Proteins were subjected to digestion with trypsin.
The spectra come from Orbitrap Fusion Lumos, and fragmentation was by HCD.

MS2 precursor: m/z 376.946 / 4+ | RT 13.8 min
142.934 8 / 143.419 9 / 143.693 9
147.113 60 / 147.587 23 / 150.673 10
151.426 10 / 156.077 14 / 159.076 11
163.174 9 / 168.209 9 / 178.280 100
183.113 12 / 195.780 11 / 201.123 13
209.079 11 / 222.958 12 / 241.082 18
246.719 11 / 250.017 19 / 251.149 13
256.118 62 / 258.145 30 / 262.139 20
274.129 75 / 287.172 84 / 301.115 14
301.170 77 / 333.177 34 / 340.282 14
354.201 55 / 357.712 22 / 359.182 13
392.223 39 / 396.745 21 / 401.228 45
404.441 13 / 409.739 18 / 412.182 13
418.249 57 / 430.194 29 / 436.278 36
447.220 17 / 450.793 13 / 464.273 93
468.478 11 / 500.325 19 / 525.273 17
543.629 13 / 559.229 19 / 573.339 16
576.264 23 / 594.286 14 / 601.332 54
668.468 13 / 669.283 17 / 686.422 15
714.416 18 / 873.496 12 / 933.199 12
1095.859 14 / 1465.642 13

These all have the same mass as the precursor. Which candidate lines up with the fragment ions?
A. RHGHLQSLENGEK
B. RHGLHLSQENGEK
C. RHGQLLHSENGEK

Option B: RHGLHLSQENGEK. Count the b and y ions that match: 7 for A, 11 for B and 5 for C.

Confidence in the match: 0.99
Matched peaks: 147.11 y1 | 147.59 b2²⁺ | 258.15 y2-H2O | 301.12 ENG internal | 301.17 b5²⁺ | 333.18 y3 | 357.71 b6²⁺ | 392.22 b7-H2O²⁺ | 401.23 b7²⁺ | 430.19 y4-NH3 | 436.28 a4 | 447.22 y4 | 464.27 b4 | 573.34 a5 | 576.26 y5 | 601.33 b5 | 686.42 a6 | 714.42 b6